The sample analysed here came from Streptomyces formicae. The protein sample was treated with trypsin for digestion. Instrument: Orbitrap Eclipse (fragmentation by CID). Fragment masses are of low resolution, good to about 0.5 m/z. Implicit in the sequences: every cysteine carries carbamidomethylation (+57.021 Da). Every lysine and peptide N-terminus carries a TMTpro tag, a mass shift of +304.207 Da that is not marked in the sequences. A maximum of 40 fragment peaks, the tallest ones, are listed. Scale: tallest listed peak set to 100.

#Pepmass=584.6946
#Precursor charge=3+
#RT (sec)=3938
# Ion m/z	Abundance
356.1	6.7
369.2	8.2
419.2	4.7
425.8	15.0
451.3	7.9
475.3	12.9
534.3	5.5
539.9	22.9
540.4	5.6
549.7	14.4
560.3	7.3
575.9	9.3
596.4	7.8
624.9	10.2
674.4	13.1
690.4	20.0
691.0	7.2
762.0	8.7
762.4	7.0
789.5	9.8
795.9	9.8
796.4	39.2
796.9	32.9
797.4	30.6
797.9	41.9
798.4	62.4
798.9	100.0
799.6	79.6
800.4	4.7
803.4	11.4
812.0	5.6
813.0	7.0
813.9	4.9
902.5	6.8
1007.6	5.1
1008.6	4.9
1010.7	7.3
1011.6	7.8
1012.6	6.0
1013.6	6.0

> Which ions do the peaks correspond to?
* 674.4 = y6
* 803.4 = y7
* 902.5 = y8
* 369.2 = b1^2
* 425.8 = b2^2
* 475.3 = b3^2
* 539.9 = b4^2
* 596.4 = b5^2
* 624.9 = b6^2
* 690.4 = b7^2
* 789.5 = b9^2
* 356.1 = y3-17

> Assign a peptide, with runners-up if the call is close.
KIVELGMPTR
Confidence: 99%
Other candidates: none found

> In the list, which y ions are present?
y6, y7 and y8.

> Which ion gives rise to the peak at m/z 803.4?
The ion y7 accounts for m/z 803.4: the last 7 residues (ELGMPTR), charge 1+.